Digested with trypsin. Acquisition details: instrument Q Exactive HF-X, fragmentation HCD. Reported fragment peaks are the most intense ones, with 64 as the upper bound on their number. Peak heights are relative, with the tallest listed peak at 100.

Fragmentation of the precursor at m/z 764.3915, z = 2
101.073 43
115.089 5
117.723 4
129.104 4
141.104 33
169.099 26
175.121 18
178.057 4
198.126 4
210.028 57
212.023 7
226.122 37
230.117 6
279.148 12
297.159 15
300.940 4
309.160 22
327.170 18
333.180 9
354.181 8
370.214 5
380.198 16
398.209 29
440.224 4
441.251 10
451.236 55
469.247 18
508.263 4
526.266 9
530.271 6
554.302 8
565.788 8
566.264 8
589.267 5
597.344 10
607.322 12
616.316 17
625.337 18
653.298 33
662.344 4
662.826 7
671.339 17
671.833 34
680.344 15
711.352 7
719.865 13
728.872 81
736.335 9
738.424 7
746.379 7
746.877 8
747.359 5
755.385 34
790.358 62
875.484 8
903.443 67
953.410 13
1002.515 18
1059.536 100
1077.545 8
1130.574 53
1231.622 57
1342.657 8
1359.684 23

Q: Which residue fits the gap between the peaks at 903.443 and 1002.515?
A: Measured gap 99.072 versus residue mass 99.068: a match to valine (V).

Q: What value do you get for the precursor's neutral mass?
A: 1526.768 Da; that is (m/z − 1.00728) times 2.

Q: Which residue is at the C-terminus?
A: Residue: arginine (R).

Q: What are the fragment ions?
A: 101.073 [Q immonium], 141.104 [a(2)], 169.099 [b(2)], 175.121 [y(1)], 198.126 [internal-PQ-CO], 226.122 [internal-PQ], 230.117 [internal-QT], 279.148 [b(3)-H2O], 297.159 [b(3)], 309.160 [internal-PQT-H2O], 327.170 [internal-PQT], 370.214 [a(4)], 380.198 [b(4)-H2O], 398.209 [b(4)], 441.251 [a(5)], 451.236 [y(3)], 469.247 [b(5)], 508.263 [b(6)-H2O], 526.266 [b(6)], 530.271 [y(9)^2+], 554.302 [internal-PQTAGV], 565.788 [y(10)^2+], 566.264 [y(4)], 597.344 [a(7)], 607.322 [b(7)-H2O], 616.316 [y(11)^2+], 625.337 [b(7)], 653.298 [y(5)], 671.339 [y(12)-H2O^2+], 671.833 [y(12)-NH3^2+], 680.344 [y(12)^2+], 719.865 [y(13)-H2O^2+], 728.872 [y(13)^2+], 738.424 [b(8)], 755.385 [precursor-H2O^2+], 790.358 [y(6)], 875.484 [b(9)], 903.443 [y(7)], 1002.515 [y(8)], 1059.536 [y(9)], 1077.545 [b(11)], 1130.574 [y(10)], 1231.622 [y(11)], 1342.657 [y(12)-NH3], 1359.684 [y(12)]

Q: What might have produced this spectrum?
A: APQTAGVIHSDFER
Assignment confidence: near certain, 99%
Competing matches: n/a

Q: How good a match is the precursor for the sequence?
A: theoretical_mz=764.3812; error=+13.5 ppm.

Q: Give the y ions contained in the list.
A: y1, y3, y4, y5, y6, y7, y8, y9, y10, y11, y12 and y13.